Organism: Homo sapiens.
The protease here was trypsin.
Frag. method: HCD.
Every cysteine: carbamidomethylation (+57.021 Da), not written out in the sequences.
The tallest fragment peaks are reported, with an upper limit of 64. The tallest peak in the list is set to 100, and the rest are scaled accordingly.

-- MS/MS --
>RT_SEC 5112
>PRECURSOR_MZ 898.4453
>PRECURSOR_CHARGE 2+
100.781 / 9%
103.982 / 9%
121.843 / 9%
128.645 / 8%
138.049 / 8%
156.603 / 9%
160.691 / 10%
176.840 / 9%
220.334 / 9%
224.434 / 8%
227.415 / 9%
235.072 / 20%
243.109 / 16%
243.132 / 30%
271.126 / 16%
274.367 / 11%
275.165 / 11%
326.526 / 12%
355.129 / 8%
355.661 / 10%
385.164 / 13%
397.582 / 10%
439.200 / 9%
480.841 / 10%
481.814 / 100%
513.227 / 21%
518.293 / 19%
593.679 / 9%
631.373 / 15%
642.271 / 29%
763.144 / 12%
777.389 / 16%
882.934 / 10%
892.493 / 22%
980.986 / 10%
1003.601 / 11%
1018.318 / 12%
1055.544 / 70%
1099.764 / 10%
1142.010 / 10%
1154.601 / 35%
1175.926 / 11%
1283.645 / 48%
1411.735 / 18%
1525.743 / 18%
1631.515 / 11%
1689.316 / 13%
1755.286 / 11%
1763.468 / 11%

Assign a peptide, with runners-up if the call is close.
(ac)-DINQEVYNFLATAGAK [near certain]

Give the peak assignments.
internal-NQ at 243.109, a2 at 243.132, b2 at 271.126, y3 at 275.165, b3 at 385.164, b4 at 513.227, y6 at 518.293, y7 at 631.373, b5 at 642.271, y9 at 892.493, y10 at 1055.544, y11 at 1154.601, y12 at 1283.645, y13 at 1411.735, y14 at 1525.743

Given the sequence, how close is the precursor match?
The deviation from the calculated m/z of 898.4467 is -1.5 ppm.

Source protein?
Aconitate hydratase, mitochondrial (ACO2, Q99798), residues 145 to 160.

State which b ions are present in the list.
b2, b3, b4 and b5.

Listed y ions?
y3, y6, y7, y9, y10, y11, y12, y13 and y14.